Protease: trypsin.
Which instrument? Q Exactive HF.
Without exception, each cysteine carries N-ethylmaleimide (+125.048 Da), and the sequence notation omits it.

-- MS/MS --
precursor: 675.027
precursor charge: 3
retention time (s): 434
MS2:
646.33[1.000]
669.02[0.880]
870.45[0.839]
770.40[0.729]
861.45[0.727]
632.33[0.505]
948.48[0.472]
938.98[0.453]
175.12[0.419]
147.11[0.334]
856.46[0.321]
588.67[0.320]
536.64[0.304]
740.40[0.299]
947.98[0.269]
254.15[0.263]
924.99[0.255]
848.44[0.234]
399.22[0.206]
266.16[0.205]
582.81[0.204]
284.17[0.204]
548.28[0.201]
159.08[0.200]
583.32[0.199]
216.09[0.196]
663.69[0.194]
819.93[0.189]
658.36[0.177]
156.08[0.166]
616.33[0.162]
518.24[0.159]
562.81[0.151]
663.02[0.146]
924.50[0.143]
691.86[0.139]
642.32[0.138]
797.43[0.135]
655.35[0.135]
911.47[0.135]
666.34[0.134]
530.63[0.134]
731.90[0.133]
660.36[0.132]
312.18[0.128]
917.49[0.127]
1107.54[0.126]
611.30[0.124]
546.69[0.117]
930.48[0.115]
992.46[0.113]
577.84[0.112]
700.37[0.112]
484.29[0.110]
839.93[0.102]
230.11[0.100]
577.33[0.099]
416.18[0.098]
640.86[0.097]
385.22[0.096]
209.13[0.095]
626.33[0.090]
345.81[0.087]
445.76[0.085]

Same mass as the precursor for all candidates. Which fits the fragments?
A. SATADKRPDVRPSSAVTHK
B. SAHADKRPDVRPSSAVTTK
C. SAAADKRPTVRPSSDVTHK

C, i.e. SAAADKRPTVRPSSDVTHK. Match counts for b and y ions: 9 for A, 3 for B and 16 for C.

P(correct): 99%
Labelled peaks: 147.11 [y1], 159.08 [b2], 230.11 [b3], 266.16 [y2-H2O], 284.17 [y2], 385.22 [y3], 399.22 [b8^2], 416.18 [b5], 484.29 [y4], 577.33 [b11^2], 660.36 [b13-H2O^2], 669.02 [precursor-H2O^3], 700.37 [b7], 731.90 [y13-NH3^2], 740.40 [y13^2], 770.40 [b15^2], 797.43 [b8], 819.93 [b16^2], 861.45 [b17-H2O^2], 870.45 [b17^2], 924.50 [y17-NH3^2], 930.48 [b18-NH3^2], 938.98 [b18^2]